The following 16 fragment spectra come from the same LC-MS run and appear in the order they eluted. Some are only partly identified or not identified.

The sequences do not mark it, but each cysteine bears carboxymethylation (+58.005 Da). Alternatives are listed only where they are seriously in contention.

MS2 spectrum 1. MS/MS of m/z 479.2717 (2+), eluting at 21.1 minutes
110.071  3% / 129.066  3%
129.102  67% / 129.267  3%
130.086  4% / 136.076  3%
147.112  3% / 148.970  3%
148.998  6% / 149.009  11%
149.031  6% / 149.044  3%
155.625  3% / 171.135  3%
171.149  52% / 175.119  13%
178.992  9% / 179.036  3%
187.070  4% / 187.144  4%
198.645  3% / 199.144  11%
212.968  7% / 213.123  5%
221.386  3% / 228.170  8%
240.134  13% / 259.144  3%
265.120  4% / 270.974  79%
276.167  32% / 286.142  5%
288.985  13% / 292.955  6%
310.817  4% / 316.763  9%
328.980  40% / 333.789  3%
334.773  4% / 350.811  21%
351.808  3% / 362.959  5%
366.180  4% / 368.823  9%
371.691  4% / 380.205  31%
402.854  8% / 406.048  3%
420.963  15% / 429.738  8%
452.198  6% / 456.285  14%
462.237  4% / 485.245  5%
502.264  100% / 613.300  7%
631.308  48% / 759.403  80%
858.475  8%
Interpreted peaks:
* 171.149 = a2
* 175.119 = y1
* 199.144 = b2
* 228.170 = internal VK
* 259.144 = y2-NH3
* 276.167 = y2
* 371.691 = y6-NH3^2+
* 380.205 = y6^2+
* 429.738 = y7^2+
* 456.285 = b4
* 485.245 = y4-NH3
* 502.264 = y4
* 613.300 = y5-H2O
* 631.308 = y5
* 759.403 = y6
* 858.475 = y7
Likeliest peptide: VVKEPETR
Chance of being right: 99%
Backbone bonds with an ion: 6 of 7
Measured neutral mass: 956.529 Da
Residues whose order the peaks leave open: P5-E6

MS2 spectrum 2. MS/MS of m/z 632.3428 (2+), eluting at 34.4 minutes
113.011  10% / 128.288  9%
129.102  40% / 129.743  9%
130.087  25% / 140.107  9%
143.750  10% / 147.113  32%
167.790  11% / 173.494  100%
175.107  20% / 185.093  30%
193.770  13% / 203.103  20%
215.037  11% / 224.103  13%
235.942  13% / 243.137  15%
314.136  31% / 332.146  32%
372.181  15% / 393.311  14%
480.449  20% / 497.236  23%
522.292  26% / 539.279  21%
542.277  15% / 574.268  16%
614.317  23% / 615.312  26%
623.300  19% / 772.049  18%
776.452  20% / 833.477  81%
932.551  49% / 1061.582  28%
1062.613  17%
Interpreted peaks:
* 129.102 = y1-H2O
* 130.087 = y1-NH3
* 147.113 = y1
* 175.107 = a2
* 185.093 = b2-H2O
* 203.103 = b2
* 314.136 = b3-H2O
* 332.146 = b3
* 522.292 = y10-H2O^2+
* 776.452 = y7
* 833.477 = y8
* 932.551 = y9
* 1061.582 = y10
Likeliest peptide: TTEVGSVSEVKK
Chance of being right: 90%
Backbone bonds with an ion: 5 of 11
Measured neutral mass: 1262.671 Da
Residues whose order the peaks leave open: S6-K11

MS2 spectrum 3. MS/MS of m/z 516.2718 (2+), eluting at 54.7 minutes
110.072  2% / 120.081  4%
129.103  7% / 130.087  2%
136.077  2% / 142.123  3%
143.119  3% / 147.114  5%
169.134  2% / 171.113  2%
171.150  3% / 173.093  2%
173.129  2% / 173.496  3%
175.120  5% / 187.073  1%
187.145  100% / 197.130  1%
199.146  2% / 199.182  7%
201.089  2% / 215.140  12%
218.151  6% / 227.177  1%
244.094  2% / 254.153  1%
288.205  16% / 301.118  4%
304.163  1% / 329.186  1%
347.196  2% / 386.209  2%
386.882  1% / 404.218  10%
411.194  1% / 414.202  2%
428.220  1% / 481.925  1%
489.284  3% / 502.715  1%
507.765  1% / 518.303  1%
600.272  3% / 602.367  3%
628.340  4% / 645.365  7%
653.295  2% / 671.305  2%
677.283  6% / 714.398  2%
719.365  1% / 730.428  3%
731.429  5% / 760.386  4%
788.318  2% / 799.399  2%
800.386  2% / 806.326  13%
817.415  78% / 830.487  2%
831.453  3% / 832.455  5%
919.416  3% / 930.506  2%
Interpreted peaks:
* 129.103 = y1-H2O
* 130.087 = y1-NH3
* 143.119 = internal IG-CO
* 147.114 = y1
* 171.113 = internal IG
* 173.093 = internal EA-CO
* 187.073 = internal GE
* 187.145 = a2
* 197.130 = b2-H2O
* 201.089 = internal EA
* 215.140 = b2
* 218.151 = y2
* 244.094 = internal DQ
* 254.153 = b3-H2O
* 301.118 = internal GDQ
* 329.186 = y3-H2O
* 347.196 = y3
* 386.209 = y4-H2O
* 404.218 = y4
* 414.202 = internal IGDQ
* 428.220 = internal QLGE
* 507.765 = precursor-NH3^2+
* 628.340 = b6
* 645.365 = y6
* 760.386 = y7
* 799.399 = y8-H2O
* 800.386 = y8-NH3
* 817.415 = y8
* 930.506 = y9
Likeliest peptide: TIGDQLGEAK
Chance of being right: 99%
Backbone bonds with an ion: 8 of 9
Measured neutral mass: 1030.529 Da
Residues whose order the peaks leave open: Q5-L6

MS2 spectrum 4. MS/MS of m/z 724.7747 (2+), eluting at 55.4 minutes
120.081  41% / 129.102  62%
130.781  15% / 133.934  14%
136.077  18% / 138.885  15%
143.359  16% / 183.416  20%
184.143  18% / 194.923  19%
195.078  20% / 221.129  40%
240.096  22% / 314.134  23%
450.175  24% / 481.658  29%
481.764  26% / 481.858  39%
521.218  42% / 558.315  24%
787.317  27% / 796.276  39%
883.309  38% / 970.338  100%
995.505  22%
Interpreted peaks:
* 120.081 = imm F
* 314.134 = b3-H2O
* 450.175 = y4
* 521.218 = y5
* 796.276 = y7
* 883.309 = y8
* 970.338 = y9
Likeliest peptide: ETTFSSNCAGCGR
Chance of being right: 90%
Backbone bonds with an ion: 5 of 12
Measured neutral mass: 1447.535 Da
Residues whose order the peaks leave open: E1-F4, N7-C8, G10-R13

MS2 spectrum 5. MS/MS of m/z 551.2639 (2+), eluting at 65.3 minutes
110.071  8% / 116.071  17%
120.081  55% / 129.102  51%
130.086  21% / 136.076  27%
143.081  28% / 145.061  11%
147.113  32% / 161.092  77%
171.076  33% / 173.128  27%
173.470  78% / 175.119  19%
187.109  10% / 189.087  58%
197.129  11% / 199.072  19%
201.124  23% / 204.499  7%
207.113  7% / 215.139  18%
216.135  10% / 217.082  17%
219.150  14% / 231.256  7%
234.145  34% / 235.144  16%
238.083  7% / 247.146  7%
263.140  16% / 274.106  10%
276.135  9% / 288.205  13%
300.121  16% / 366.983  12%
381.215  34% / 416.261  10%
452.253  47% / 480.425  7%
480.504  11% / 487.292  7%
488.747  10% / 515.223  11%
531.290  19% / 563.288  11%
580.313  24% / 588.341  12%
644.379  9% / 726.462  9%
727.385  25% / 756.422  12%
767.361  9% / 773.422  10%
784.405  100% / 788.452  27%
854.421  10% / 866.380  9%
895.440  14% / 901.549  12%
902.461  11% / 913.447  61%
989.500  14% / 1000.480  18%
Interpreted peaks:
* 120.081 = imm F
* 129.102 = y1-H2O
* 130.086 = y1-NH3
* 147.113 = y1
* 161.092 = a2
* 171.076 = b2-H2O
* 189.087 = b2
* 199.072 = internal SE-H2O
* 216.135 = y2-H2O
* 217.082 = internal SE
* 234.145 = y2
* 274.106 = internal SEG
* 276.135 = internal FQ
* 300.121 = b3-H2O
* 381.215 = y3
* 452.253 = y4
* 563.288 = y5-NH3
* 580.313 = y5
* 727.385 = y6
* 784.405 = y7
* 895.440 = y8-H2O
* 913.447 = y8
* 1000.480 = y9
Likeliest peptide: TSEGFQAFSK
Chance of being right: 99%
Backbone bonds with an ion: 9 of 9
Measured neutral mass: 1100.513 Da
Residues whose order the peaks leave open: none

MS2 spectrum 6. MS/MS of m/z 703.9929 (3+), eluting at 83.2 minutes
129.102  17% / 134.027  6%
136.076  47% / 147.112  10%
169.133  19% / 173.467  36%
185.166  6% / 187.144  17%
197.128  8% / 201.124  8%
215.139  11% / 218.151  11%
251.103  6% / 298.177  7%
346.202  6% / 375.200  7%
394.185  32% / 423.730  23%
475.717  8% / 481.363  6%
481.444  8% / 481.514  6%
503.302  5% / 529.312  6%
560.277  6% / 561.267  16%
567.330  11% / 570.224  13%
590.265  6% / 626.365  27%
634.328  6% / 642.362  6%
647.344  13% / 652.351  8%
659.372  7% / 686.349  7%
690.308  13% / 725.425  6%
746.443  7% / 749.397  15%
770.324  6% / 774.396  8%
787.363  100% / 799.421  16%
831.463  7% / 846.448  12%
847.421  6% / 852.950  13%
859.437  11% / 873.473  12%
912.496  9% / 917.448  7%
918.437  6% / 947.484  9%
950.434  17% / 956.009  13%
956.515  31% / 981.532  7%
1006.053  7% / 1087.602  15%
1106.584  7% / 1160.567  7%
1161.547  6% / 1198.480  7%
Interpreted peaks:
* 129.102 = y1-H2O
* 136.076 = imm Y
* 147.112 = y1
* 201.124 = y2-NH3
* 218.151 = y2
* 394.185 = y7^2+
* 475.717 = y8^2+
* 561.267 = y5
* 690.308 = y6
* 770.324 = y7-NH3
* 787.363 = y7
* 799.421 = b7
* 912.496 = b8
* 950.434 = y8
* 981.532 = b9-H2O
* 1160.567 = b10
* 1198.480 = y10
Likeliest peptide: AKEVLEEISCYPENNDAK
Chance of being right: 90%
Backbone bonds with an ion: 8 of 17
Measured neutral mass: 2108.957 Da
Residues whose order the peaks leave open: A1-E7, S9-C10, N14-D16

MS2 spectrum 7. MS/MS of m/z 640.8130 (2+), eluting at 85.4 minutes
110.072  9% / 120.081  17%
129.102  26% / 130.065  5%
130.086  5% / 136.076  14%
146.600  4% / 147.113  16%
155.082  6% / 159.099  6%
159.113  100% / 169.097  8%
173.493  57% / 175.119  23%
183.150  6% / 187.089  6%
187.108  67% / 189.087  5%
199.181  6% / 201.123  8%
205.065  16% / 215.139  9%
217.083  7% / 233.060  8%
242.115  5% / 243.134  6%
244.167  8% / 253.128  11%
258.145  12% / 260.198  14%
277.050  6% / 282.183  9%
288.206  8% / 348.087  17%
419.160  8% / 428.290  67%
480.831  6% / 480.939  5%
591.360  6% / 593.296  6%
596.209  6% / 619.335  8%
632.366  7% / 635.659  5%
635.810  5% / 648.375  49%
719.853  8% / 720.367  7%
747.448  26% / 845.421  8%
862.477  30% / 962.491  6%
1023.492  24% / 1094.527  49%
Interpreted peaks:
* 129.102 = y1-H2O
* 130.086 = y1-NH3
* 136.076 = imm Y
* 147.113 = y1
* 159.113 = a2
* 169.097 = b2-H2O
* 187.108 = b2
* 205.065 = internal AC-CO
* 233.060 = internal AC
* 258.145 = b3
* 260.198 = y2
* 277.050 = internal CD
* 282.183 = internal PAL
* 348.087 = internal ACD
* 419.160 = b4
* 428.290 = y4
* 591.360 = y5
* 648.375 = y6
* 747.448 = y7
* 862.477 = y8
* 1023.492 = y9
* 1094.527 = y10
Likeliest peptide: SVACDVGYPALK
Chance of being right: 99%
Backbone bonds with an ion: 9 of 11
Measured neutral mass: 1279.611 Da
Residues whose order the peaks leave open: S1-V2, P9-A10

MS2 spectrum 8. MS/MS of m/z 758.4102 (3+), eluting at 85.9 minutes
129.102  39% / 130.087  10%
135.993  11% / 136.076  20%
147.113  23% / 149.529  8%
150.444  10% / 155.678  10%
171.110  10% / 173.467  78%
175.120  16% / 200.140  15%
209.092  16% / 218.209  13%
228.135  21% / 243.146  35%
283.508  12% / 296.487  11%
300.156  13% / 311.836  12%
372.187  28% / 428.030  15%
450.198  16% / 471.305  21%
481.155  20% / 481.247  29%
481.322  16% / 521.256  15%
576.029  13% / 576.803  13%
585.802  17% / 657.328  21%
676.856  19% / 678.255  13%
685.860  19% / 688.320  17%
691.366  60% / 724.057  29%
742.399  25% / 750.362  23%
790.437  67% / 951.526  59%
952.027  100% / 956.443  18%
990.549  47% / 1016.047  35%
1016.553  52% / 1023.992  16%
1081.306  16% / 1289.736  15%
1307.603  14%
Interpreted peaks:
* 129.102 = y1-H2O
* 130.087 = y1-NH3
* 136.076 = imm Y
* 147.113 = y1
* 243.146 = b2
* 372.187 = b3
* 521.256 = y5
* 576.803 = b10-H2O^2+
* 585.802 = b10^2+
* 676.856 = b12-H2O^2+
* 685.860 = b12^2+
* 691.366 = y7
* 742.399 = b13^2+
* 790.437 = y8
* 951.526 = y18^2+
* 952.027 = y18^2+ M+1
* 990.549 = y10
* 1016.047 = y19^2+
* 1016.553 = y19^2+ M+1
Likeliest peptide: NKEPRPPSYTISIVGLSGTEK
Chance of being right: 90%
Backbone bonds with an ion: 9 of 20
Measured neutral mass: 2272.209 Da
Residues whose order the peaks leave open: N1-K2, P4-T10, G15-L16, S17-E20

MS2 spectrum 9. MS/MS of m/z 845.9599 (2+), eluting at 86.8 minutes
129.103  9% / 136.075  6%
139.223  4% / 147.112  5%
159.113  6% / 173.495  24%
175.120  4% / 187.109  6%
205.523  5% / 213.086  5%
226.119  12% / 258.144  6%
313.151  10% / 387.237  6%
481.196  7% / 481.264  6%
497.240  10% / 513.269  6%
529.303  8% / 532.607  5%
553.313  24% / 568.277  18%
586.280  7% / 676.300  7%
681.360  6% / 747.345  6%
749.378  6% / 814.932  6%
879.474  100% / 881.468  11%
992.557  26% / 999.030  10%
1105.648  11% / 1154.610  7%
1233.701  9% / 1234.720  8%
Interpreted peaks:
* 159.113 = a2
* 175.120 = y1
* 187.109 = b2
* 226.119 = internal PQ
* 258.144 = b3
* 497.240 = b6-H2O
* 553.313 = y5
* 568.277 = b7-H2O
* 681.360 = b8-H2O
* 879.474 = y8
* 992.557 = y9
* 1105.648 = y10
* 1233.701 = y12
Likeliest peptide: SVAAEGALLPQTPPSPR
Chance of being right: 99%
Backbone bonds with an ion: 8 of 16
Measured neutral mass: 1689.905 Da
Residues whose order the peaks leave open: S1-V2, A4-E5, G6-A7, P10-T12, P13-P16

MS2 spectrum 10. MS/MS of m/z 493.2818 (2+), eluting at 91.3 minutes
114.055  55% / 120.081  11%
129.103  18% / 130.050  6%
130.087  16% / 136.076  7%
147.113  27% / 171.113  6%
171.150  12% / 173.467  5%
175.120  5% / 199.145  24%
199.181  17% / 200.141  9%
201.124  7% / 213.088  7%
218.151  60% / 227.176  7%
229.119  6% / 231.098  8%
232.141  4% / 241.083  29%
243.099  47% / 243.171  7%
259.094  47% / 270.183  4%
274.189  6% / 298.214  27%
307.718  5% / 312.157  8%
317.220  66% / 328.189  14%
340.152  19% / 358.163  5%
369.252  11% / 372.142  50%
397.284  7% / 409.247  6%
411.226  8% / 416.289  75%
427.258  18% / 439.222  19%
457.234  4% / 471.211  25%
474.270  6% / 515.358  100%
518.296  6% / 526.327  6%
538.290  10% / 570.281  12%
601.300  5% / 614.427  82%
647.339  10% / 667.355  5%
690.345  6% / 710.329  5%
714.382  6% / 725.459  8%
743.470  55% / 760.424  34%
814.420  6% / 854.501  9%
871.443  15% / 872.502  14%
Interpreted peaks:
* 114.055 = b1
* 129.103 = y1-H2O
* 130.087 = y1-NH3
* 147.113 = y1
* 171.113 = internal VA
* 171.150 = internal VV-CO
* 199.145 = internal VV
* 200.141 = y2-H2O
* 201.124 = y2-NH3
* 218.151 = y2
* 229.119 = internal EV
* 231.098 = internal EE-CO
* 241.083 = internal EE-H2O
* 243.099 = b2
* 259.094 = internal EE
* 270.183 = internal VVA
* 298.214 = internal VVV
* 307.718 = y6^2+
* 317.220 = y3
* 328.189 = internal EVV
* 340.152 = internal EEV-H2O
* 358.163 = internal EEV
* 369.252 = internal VVVA
* 372.142 = b3
* 397.284 = internal VVVV
* 416.289 = y4
* 427.258 = internal EVVV
* 457.234 = internal EEVV
* 471.211 = b4
* 515.358 = y5
* 570.281 = b5
* 614.427 = y6
* 725.459 = y7-H2O
* 743.470 = y7
* 854.501 = y8-H2O
Likeliest peptide: [Acetyl]-AEEVVVVAK
Chance of being right: 99%
Backbone bonds with an ion: 8 of 8
Measured neutral mass: 984.549 Da
Residues whose order the peaks leave open: none

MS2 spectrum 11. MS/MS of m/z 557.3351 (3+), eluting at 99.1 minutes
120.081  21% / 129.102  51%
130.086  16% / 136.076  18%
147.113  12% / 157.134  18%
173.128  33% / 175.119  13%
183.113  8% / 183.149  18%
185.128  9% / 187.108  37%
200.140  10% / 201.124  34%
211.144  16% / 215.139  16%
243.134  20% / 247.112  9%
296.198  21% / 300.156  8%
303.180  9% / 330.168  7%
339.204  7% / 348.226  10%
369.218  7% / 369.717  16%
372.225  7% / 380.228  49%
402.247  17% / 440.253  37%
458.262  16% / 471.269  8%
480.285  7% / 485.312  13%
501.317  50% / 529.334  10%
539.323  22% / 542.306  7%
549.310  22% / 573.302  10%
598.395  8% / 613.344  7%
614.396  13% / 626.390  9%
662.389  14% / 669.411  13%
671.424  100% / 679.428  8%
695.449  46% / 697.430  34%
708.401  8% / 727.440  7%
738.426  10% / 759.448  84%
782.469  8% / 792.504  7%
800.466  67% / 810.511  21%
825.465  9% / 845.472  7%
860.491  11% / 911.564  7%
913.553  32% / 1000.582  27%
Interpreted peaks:
* 129.102 = y1-H2O
* 130.086 = y1-NH3
* 147.113 = y1
* 157.134 = a2
* 185.128 = b2
* 200.140 = y2-H2O
* 201.124 = y2-NH3
* 296.198 = b3-NH3
* 348.226 = y7-CH4SO^2+
* 372.225 = y4-CH4SO
* 380.228 = y7^2+
* 471.269 = internal PLIM[Oxidation]
* 485.312 = y5-CH4SO
* 542.306 = internal PLIM[Oxidation]A
* 549.310 = y5
* 598.395 = y6-CH4SO
* 613.344 = internal PLIM[Oxidation]AA
* 662.389 = y6
* 695.449 = y7-CH4SO
* 697.430 = b7
* 759.448 = y7
* 792.504 = b8-H2O
* 810.511 = b8
* 860.491 = y8
* 911.564 = b9
Likeliest peptide: LAKPLSSLTPLIM[Oxidation]AAK
Chance of being right: 90%
Backbone bonds with an ion: 7 of 15
Measured neutral mass: 1668.983 Da
Residues whose order the peaks leave open: L1-A2, K3-S7, I12-A15

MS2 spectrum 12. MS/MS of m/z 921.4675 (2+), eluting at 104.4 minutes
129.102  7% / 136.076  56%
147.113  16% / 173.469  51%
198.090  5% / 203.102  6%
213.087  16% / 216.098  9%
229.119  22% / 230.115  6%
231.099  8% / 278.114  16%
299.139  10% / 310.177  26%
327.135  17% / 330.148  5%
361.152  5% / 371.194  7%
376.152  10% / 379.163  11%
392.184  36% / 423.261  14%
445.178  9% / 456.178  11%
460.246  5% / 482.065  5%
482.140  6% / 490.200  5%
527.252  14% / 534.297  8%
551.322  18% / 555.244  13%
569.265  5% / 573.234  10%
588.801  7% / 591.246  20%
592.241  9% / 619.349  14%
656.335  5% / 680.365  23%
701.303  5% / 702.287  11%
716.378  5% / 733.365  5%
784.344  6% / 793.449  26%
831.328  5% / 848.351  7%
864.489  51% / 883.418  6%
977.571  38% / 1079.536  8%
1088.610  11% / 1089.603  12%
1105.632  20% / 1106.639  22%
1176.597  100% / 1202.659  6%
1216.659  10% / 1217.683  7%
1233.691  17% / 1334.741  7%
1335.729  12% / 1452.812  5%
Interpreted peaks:
* 129.102 = y1-H2O
* 136.076 = imm Y
* 147.113 = y1
* 198.090 = internal NT-H2O
* 203.102 = a2
* 213.087 = b2-H2O
* 216.098 = internal NT
* 230.115 = internal TQ
* 231.099 = b2
* 278.114 = internal YN
* 310.177 = y2
* 361.152 = internal TYN-H2O
* 371.194 = internal LEQ
* 376.152 = b3-H2O
* 379.163 = internal TYN
* 423.261 = y3
* 490.200 = b4-H2O
* 534.297 = y4-NH3
* 551.322 = y4
* 591.246 = b5-H2O
* 680.365 = y5
* 716.378 = y12-NH3^2+
* 793.449 = y6
* 848.351 = b7-NH3
* 864.489 = y7
* 977.571 = y8
* 1088.610 = y9-NH3
* 1105.632 = y9
* 1106.639 = y9 M+1
* 1216.659 = y10-NH3
* 1233.691 = y10
* 1334.741 = y11
Likeliest peptide: ETYNTQQLALEQLYK
Chance of being right: 99%
Backbone bonds with an ion: 12 of 14
Measured neutral mass: 1840.920 Da
Residues whose order the peaks leave open: E1-T2, Y3-N4
Probable co-eluting peptide: VEYYIPGSTTNPEVFK [z=2] - b2 229.119, b3 392.184, b4 555.244, y5 619.349, y10 1079.536, y11 1176.597

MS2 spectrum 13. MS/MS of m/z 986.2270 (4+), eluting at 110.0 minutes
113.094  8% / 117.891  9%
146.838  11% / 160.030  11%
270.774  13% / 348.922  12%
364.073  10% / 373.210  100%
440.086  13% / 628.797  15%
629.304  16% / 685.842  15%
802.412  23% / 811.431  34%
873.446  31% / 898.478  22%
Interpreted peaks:
* 373.210 = y3
* 628.797 = b11^2+
* 629.304 = b11^2+ M+1
* 811.431 = y7
* 898.478 = y8
Likeliest peptide: KQQGLEDAEQELLSDDASSVSQIQSQTQSPQNVPEK
Chance of being right: 60%
Alternatives: none of these, probability 40%
Measured neutral mass: 3940.879 Da

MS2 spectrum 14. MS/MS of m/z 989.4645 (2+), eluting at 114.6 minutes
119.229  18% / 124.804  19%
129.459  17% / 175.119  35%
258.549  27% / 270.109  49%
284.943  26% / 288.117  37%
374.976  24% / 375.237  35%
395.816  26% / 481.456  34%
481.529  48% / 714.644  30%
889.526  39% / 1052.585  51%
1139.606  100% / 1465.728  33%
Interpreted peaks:
* 175.119 = y1
* 270.109 = b3-H2O
* 288.117 = b3
* 375.237 = y3
* 889.526 = y8
* 1052.585 = y9
* 1139.606 = y10
Likeliest peptide: GTEICNYSYSSNILSIR
Chance of being right: 90%
Backbone bonds with an ion: 6 of 16
Measured neutral mass: 1976.914 Da
Residues whose order the peaks leave open: G1-E3, I4-Y7, S10-L14, S15-I16

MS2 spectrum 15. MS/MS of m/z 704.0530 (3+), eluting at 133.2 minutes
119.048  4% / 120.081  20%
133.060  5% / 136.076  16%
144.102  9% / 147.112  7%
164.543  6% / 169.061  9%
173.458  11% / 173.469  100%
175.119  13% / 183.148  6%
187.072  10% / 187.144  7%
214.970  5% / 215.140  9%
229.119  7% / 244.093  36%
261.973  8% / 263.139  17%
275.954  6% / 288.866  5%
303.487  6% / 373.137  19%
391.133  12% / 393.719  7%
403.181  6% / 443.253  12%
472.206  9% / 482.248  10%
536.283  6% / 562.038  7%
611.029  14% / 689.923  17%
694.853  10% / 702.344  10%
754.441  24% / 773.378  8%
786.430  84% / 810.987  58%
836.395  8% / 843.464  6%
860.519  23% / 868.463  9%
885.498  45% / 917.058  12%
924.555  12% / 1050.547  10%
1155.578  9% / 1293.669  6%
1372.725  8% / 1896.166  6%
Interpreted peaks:
* 175.119 = y1
* 391.133 = b3
* 482.248 = internal NRPN
* 689.923 = y12^2+
* 754.441 = y13^2+
* 810.987 = y14^2+
* 860.519 = y15^2+
* 924.555 = y16^2+
Likeliest peptide: TCQVLEALNVLVNRPNIR
Chance of being right: 90%
Backbone bonds with an ion: 6 of 17
Measured neutral mass: 2109.137 Da
Residues whose order the peaks leave open: T1-C2, A7-I17

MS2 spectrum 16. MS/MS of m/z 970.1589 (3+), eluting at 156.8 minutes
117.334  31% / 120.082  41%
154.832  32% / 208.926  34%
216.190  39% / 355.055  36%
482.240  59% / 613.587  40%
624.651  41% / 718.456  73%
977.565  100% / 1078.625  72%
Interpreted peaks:
* 120.082 = imm F
* 718.456 = y6
* 977.565 = y9
* 1078.625 = y10
Likeliest peptide: LLCSITGGTSPAQWEDITGTTPLTFIK
Chance of being right: 60%
Alternatives: none of these, probability 40%
Measured neutral mass: 2907.455 Da

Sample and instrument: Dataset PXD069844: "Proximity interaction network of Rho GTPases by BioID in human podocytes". The sample was sourced from Homo sapiens. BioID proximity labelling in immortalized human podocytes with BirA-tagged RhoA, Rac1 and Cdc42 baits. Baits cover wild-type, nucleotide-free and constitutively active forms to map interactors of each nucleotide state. Recorded for this sample: material: immortalized podocytes, streptavidin pulldown; treatment: BioID bait Rac1; genotype: nucleotide-free mutant. Enzyme used for proteolysis: trypsin. The measurements were made on Orbitrap Fusion.